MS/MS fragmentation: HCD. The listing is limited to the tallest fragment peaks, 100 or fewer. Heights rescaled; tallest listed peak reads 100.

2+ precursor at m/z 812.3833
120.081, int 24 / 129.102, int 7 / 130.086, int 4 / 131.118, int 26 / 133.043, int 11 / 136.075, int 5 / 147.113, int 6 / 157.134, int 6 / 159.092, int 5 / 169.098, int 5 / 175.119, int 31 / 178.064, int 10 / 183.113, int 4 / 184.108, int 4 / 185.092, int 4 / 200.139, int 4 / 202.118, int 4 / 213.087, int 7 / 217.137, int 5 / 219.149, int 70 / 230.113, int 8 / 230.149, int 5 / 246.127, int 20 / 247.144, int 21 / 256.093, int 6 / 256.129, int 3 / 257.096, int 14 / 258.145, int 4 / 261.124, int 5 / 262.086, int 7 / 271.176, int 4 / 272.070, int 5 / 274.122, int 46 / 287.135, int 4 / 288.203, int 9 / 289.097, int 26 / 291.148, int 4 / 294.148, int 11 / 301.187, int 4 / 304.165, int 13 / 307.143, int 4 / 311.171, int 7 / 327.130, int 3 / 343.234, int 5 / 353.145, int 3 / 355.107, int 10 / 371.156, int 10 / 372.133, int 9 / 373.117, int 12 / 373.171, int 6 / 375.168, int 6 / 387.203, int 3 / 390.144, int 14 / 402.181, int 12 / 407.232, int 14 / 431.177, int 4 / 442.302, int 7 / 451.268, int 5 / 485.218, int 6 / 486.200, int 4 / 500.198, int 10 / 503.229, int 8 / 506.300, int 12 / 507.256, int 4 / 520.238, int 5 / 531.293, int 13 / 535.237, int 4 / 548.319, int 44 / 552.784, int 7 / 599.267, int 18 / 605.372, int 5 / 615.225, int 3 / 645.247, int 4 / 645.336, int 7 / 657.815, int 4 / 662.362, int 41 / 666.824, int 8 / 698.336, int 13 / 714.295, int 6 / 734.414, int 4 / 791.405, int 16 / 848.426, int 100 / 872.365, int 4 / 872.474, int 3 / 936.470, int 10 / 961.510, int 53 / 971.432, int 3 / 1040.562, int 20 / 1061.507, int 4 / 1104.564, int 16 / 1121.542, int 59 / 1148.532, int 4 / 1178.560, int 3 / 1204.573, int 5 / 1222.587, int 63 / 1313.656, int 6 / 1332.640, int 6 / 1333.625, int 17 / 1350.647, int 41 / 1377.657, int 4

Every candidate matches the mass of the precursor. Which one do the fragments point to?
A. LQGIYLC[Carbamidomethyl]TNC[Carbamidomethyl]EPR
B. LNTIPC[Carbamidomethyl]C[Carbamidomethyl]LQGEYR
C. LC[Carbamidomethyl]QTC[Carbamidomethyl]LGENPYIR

LC[Carbamidomethyl]QTC[Carbamidomethyl]LGENPYIR, labeled C.

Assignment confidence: 0.99
Annotation: imm C(cam) = 133.043, imm Y = 136.075, y1 = 175.119, QT-CO internal = 202.118, QT internal = 230.113, a2 = 246.127, PY internal = 261.124, TC[Carbamidomethyl] internal = 262.086, y2-NH3 = 271.176, b2 = 274.122, y2 = 288.203, C[Carbamidomethyl]Q internal = 289.097, C[Carbamidomethyl]QT-H2O internal = 372.133, TC[Carbamidomethyl]L internal = 375.168, y6-H2O²⁺ = 387.203, C[Carbamidomethyl]QT internal = 390.144, b3 = 402.181, y3 = 451.268, b4-H2O = 485.218, b4-NH3 = 486.200, b4 = 503.229, y4-NH3 = 531.293, y4 = 548.319, b5-H2O = 645.247, y5-NH3 = 645.336, y5 = 662.362, y11-H2O²⁺ = 666.824, y6 = 791.405, y7 = 848.426, y8 = 961.510, y9 = 1121.542, y10-H2O = 1204.573, y10 = 1222.587, y11-H2O = 1332.640, y11-NH3 = 1333.625, y11 = 1350.647